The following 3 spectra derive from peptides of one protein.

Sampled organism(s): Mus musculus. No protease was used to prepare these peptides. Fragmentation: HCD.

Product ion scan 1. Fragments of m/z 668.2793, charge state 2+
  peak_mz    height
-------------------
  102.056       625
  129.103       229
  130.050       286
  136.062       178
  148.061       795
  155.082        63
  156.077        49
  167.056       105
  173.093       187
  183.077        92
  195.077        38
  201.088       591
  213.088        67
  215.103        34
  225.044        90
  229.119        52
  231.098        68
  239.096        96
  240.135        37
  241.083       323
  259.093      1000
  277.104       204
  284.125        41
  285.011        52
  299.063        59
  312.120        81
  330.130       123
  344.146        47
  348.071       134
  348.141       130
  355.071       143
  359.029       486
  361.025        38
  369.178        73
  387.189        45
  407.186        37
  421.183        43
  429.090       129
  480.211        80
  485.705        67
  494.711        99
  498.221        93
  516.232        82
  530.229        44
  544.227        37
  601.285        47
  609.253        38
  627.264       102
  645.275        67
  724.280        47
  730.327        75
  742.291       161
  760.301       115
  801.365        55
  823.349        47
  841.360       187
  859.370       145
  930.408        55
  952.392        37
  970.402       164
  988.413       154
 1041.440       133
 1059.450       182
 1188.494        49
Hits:
1. EEKEEDVEAEE | 99%
Explained peaks: 259.093 = b2, 148.061 = y1, 102.056 = a1, 201.088 = int EA, 241.083 = b2-H2O, 130.050 = y1-H2O, 277.104 = y2, 173.093 = int EA-CO, 841.360 = b7-H2O, 1059.450 = b9, 970.402 = b8-H2O, 742.291 = b6-H2O, 988.413 = b8, 859.370 = b7, 1041.440 = b9-H2O, 348.141 = y3, 330.130 = y3-H2O, 760.301 = b6, 627.264 = b5-H2O, 494.711 = b8(2+), 498.221 = b4-H2O, 183.077 = int EA-H2O, 516.232 = b4, 369.178 = b3-H2O, 231.098 = a2, 645.275 = b5, 485.705 = b8-H2O(2+), 229.119 = int VE, 1188.494 = b10, 344.146 = int EDV, 387.189 = b3, 530.229 = b9(2+), 421.183 = b7-H2O(2+), 215.103 = int DV

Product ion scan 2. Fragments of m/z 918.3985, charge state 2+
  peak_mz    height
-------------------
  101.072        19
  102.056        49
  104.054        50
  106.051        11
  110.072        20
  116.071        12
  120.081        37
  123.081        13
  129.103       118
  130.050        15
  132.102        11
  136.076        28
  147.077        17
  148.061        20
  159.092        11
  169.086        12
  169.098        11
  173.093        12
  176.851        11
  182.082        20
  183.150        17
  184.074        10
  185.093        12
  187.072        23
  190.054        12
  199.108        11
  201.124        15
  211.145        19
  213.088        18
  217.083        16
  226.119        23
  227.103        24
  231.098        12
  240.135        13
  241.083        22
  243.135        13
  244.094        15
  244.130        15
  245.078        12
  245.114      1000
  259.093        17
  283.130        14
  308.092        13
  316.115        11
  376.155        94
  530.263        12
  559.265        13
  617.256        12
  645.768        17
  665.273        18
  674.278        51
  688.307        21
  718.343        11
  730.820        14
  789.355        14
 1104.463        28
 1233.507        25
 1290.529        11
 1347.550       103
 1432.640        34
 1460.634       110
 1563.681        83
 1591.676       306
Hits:
1. RSWEETEGEEGGLMPE | 99%
Explained peaks: 245.114 = y2, 1591.676 = b14, 1460.634 = b13, 1347.550 = b12, 376.155 = y3, 1563.681 = a14, 674.278 = b12(2+), 104.054 = imm M, 102.056 = imm E, 1432.640 = a13, 1104.463 = b9, 1233.507 = b10, 227.103 = y2-H2O, 187.072 = int EG, 241.083 = int EE-H2O, 688.307 = b5, 148.061 = y1, 213.088 = int ET-H2O, 665.273 = b12-H2O(2+), 645.768 = b11(2+), 259.093 = int EE, 244.094 = int EGG, 130.050 = y1-H2O, 789.355 = b6, 730.820 = b13(2+), 559.265 = b4, 231.098 = int ET, 617.256 = b10(2+), 316.115 = int EGE, 159.092 = imm W, 1290.529 = b11

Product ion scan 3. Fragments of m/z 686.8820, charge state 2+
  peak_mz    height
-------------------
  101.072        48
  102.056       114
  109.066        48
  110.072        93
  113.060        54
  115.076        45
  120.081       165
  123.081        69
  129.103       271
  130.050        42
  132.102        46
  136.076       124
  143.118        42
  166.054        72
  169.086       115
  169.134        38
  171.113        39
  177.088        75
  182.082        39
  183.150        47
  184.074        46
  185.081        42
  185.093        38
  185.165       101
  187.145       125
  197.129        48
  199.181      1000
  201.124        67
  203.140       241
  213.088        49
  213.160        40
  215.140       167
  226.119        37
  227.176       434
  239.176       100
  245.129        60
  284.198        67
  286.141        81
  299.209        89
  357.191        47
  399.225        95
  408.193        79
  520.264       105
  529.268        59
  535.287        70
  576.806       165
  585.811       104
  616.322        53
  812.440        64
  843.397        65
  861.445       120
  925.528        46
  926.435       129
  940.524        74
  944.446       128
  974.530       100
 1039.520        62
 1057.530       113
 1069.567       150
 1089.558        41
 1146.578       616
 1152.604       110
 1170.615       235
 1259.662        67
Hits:
1. LLGDLSRGQETLA | 99%
Explained peaks: 199.181 = a2, 1146.578 = y11, 227.176 = b2, 203.140 = y2, 1170.615 = b11, 215.140 = int TL, 576.806 = b11-H2O(2+), 1069.567 = b10, 187.145 = int TL-CO, 861.445 = y8, 102.056 = imm E, 1152.604 = b11-H2O, 585.811 = b11(2+), 974.530 = y9, 399.225 = b4, 286.141 = int LGD, 940.524 = b9, 535.287 = b10(2+), 1259.662 = y12, 201.124 = int LS, 284.198 = b3, 197.129 = int TL-H2O, 101.072 = imm Q, 143.118 = int LG-CO, 1089.558 = y10, 171.113 = int LG

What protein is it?
Pro-thyrotropin-releasing hormone (Trh, Q62361).

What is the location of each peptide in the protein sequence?
EEKEEDVEAEE (83-93), RSWEETEGEEGGLMPE (185-200), LLGDLSRGQETLA (228-240).

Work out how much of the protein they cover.
They account for 40 of the protein's 256 residues (16%).